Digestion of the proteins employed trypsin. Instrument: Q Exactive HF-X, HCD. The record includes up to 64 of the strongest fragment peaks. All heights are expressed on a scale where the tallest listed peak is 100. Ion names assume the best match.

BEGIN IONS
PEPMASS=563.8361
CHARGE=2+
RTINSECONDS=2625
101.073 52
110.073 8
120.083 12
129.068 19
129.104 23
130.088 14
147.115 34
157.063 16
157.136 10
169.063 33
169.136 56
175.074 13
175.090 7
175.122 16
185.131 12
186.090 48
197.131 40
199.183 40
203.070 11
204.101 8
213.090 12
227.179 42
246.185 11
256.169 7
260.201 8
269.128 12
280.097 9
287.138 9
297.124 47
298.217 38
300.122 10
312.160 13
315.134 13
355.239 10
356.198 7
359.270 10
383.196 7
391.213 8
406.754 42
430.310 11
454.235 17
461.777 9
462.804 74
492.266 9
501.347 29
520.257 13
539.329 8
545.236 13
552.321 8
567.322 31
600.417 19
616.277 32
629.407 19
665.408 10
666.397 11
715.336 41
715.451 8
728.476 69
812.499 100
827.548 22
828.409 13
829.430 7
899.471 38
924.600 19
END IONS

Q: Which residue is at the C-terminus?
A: That is lysine (K).

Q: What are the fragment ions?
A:
147.115  y1
260.201  y2
501.347  y4
629.407  y5
728.476  y6
827.548  y7
924.600  y8
462.804  y8 2+
203.070  b2
300.122  b3
129.104  y1-H2O
130.088  y1-NH3
175.074  a2
312.160  internal-DPV
355.239  internal-QII
356.198  internal-VQQ
552.321  internal-PVVQQ
665.408  internal-PVVQQI
101.073  imm(Q)

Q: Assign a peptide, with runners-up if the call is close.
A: SDPVVQQIIK
Estimated confidence: secure, 99%

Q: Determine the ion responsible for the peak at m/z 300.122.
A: You are looking at b3 at m/z 300.122, which corresponds to the first 3 residues (SDP), charge 1+.

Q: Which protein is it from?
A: DJ-1 family protein (BTBSAS_160024, A0A1D2LN42, Brochothrix thermosphacta), residues 81 to 90.